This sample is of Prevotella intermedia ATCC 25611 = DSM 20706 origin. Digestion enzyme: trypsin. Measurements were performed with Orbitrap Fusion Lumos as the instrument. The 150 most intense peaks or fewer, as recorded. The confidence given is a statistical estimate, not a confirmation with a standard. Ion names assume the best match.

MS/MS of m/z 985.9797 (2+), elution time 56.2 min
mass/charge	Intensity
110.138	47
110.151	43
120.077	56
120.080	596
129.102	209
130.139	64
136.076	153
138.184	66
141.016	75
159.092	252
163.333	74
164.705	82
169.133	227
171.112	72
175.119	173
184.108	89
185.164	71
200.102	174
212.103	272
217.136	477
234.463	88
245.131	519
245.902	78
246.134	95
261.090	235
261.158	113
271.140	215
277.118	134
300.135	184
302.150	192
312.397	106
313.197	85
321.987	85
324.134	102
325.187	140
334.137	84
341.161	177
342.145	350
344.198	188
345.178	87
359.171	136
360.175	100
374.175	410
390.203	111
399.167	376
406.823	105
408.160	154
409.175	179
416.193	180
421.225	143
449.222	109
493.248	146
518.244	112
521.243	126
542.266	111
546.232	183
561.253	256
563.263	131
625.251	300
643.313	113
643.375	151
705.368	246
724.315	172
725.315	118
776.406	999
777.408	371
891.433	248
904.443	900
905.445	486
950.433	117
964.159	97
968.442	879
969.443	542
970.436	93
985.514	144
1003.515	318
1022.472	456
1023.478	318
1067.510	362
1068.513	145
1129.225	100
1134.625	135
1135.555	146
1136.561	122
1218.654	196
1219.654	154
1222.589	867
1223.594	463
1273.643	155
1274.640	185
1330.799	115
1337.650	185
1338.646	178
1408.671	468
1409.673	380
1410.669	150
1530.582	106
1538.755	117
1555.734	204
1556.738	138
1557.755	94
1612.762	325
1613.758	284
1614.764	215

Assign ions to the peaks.
904.443 is y8-CH4SO, 968.442 is y8, 120.080 is F immonium, 969.443 is y8 isotope, 245.131 is b2, 905.445 is y8-CH4SO isotope, 217.136 is a2, 374.175 is b3, 1067.510 is y9, 1003.515 is y9-CH4SO, 625.251 is y5, 561.253 is y5-CH4SO, 271.140 is int(GNV), 129.102 is y1-H2O, 344.198 is int(VPF), 1337.650 is y12, 1274.640 is y12-CH4SO isotope, 409.175 is y3, 1338.646 is y12 isotope, 724.315 is y6, 1273.643 is y12-CH4SO, 408.160 is int(MEF), 493.248 is a4, 1068.513 is y9 isotope, 521.243 is b4, 725.315 is y6 isotope, 950.433 is y8-H2O, 390.203 is int(EFL), 246.134 is b2 isotope, 345.178 is y3-CH4SO

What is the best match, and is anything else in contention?
LMEFLGNVVPFVSEM[+15.9949]DK
Match probability: 0.99
Probable co-eluting peptide: NPFGFWSIMDAGPYVNR (2+), giving 175.119 is y1, 212.103 is b2, 359.171 is b3, 416.193 is b4, 563.263 is b5, 705.368 is y6, 776.406 is y7, 891.433 is y8, 1022.472 is y9, 1135.555 is y10, 1222.589 is y11, 1408.671 is y12, 1555.734 is y13, 1612.762 is y14